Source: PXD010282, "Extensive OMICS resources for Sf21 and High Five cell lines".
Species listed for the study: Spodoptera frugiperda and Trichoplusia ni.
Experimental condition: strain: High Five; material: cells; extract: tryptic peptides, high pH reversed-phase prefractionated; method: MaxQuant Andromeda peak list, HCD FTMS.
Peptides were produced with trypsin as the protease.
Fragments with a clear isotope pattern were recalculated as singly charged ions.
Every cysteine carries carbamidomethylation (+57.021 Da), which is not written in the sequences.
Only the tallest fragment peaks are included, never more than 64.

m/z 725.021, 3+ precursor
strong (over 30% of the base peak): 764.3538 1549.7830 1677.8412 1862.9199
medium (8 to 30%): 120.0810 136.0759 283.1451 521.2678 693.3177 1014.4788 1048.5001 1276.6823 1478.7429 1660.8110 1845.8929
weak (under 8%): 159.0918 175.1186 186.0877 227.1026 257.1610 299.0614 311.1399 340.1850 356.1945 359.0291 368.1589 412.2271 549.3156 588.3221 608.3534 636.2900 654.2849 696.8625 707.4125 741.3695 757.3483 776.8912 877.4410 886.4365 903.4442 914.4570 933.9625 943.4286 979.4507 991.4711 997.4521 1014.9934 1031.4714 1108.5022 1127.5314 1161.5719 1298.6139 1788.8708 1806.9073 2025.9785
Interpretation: FYGQQASDTMLRPEQVFR
Match confidence: firm, 99%
Modifications: none | Formula: C96H145N27O29S | Intensity explained: 67% | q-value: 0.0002 | Protein match: Ubiquitin carboxyl-terminal hydrolase (LOC113503645, A0A7E5WL51)
Ion assignments: 1862.9199 [y16], 1549.7830 [y13], 1677.8412 [y14], 283.1451 [a2], 1276.6823 [y10], 1478.7429 [y12], 1660.8110 [y14-NH3], 136.0759 [immonium Y], 120.0810 [immonium F], 1845.8929 [y16-NH3], 2025.9785 [y17], 186.0877 [int. GQ], 311.1399 [b2], 1788.8708 [y15-NH3], 175.1186 [y1], 227.1026 [int. PE], 368.1589 [b3], 903.4442 [y15(2+)], 588.3221 [y9(2+)], 549.3156 [y4]